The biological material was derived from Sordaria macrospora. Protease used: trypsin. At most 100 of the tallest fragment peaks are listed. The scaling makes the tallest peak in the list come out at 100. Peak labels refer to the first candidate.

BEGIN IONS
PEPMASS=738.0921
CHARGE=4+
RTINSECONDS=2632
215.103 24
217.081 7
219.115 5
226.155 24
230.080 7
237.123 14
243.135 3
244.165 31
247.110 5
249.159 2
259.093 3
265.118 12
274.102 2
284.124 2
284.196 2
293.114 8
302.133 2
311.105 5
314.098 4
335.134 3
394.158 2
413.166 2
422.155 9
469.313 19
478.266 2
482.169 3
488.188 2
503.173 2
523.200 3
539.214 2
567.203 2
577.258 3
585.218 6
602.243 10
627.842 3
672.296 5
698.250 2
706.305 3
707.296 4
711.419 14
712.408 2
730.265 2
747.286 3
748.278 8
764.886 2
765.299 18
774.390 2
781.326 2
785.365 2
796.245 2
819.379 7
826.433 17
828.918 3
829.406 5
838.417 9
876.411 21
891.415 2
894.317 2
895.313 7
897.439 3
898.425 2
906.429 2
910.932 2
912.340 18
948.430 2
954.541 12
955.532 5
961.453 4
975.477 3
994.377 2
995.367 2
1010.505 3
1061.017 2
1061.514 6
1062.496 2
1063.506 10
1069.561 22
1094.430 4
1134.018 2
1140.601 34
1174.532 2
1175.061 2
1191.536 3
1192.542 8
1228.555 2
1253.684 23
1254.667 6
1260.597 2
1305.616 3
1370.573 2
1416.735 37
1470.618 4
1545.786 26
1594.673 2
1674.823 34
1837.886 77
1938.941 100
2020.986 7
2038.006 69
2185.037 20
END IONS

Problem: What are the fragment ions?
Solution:
mz,ion
244.17,y2 +PK
469.31,y4 +PK
711.42,y6 +NQ
826.43,y7 +D
954.54,y8 +K
1069.56,y9 +D
1140.60,y10 +A
1253.68,y11 +L
1416.74,y12 +Y
1545.79,y13 +E
1674.82,y14 +E
1837.89,y15 +Y
1938.94,y16 +T
2038.01,y17 +V
2185.04,y18 +M[Oxidation]
215.10,b2 +VD
302.13,b3 +S
602.24,b6 +EGN
765.30,b7 +Y
912.34,b8 +M[Oxidation]
226.16,y2-H2O
764.89,y13-NH3^2+
828.92,y14-H2O^2+
829.41,y14-NH3^2+
910.93,y15-NH3^2+
961.45,y16-NH3^2+
2020.99,y17-NH3
1010.51,y17-H2O^2+
284.12,b3-H2O
413.17,b4-H2O
585.22,b6-NH3
747.29,b7-H2O
748.28,b7-NH3
894.32,b8-H2O
895.31,b8-NH3
994.38,b9-NH3
1094.43,b10-H2O
217.08,internal SE
219.12,internal M[Oxidation]V-CO
237.12,internal TY-CO
247.11,internal M[Oxidation]V
259.09,internal EE
265.12,internal TY
274.10,internal SEG
293.11,internal YE
311.11,internal YM[Oxidation]
335.13,internal GNY
394.16,internal TYE
422.16,internal YEE
482.17,internal GNYM[Oxidation]
523.20,internal TYEE

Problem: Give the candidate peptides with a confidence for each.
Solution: VDSEGNYM[Oxidation]VTYEEYLADKDNQPKPK
Probability correct: 99%
Lower-ranked matches: n/a
Likely interfering peptide: AVLESVGIEADSER/2 at m/z 737.87, with b3 284.20, y5 577.26, y7 819.38, y9 975.48